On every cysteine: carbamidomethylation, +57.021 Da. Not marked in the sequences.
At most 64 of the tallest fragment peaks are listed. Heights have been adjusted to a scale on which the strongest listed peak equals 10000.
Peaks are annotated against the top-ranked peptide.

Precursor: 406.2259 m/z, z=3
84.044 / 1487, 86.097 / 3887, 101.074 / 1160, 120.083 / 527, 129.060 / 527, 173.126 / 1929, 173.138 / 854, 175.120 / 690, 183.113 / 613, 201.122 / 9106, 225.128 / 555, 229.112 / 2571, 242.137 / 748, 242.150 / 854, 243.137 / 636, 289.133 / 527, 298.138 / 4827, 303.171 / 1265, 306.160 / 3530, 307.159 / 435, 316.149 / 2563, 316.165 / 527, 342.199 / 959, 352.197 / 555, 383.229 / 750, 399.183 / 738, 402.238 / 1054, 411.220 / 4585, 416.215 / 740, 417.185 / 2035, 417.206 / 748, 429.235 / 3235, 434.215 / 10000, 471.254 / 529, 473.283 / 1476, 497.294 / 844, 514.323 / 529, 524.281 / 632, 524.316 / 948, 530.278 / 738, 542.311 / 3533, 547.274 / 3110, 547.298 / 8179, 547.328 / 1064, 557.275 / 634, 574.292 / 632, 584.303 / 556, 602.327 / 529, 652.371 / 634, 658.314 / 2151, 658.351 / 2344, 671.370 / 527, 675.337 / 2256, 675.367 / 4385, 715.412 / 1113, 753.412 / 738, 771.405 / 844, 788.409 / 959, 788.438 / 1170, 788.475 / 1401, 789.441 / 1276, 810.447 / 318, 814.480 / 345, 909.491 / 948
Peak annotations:
* 175.120 = y(1)
* 306.160 = y(2)
* 434.215 = y(3)
* 547.298 = y(4)
* 675.367 = y(5)
* 788.438 = y(6)
* 316.149 = b(3)
* 429.235 = b(4)
* 542.311 = b(5)
* 289.133 = y(2)-NH3
* 417.185 = y(3)-NH3
* 530.278 = y(4)-NH3
* 771.405 = y(6)-NH3
* 298.138 = b(3)-H2O
* 411.220 = b(4)-H2O
* 524.316 = b(5)-H2O
* 652.371 = b(6)-H2O
* 201.122 = a(2)
* 514.323 = a(5)
* 242.150 = LQ internal
* 84.044 = Imm-Q-NH3
* 86.097 = Imm-L/I
Sequence: DLSLLQIQMR
Estimated confidence: high
Formula: C52H93N15O16S
Theoretical neutral mass: 1215.6645 Da
Measured neutral mass: 1215.656 Da

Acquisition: Sample from Homo sapiens. Sample details: material: induced pluripotent stem cells; strain: 32R1-P32. The proteins had been digested by trypsin. Spectrometer: TripleTOF 5600.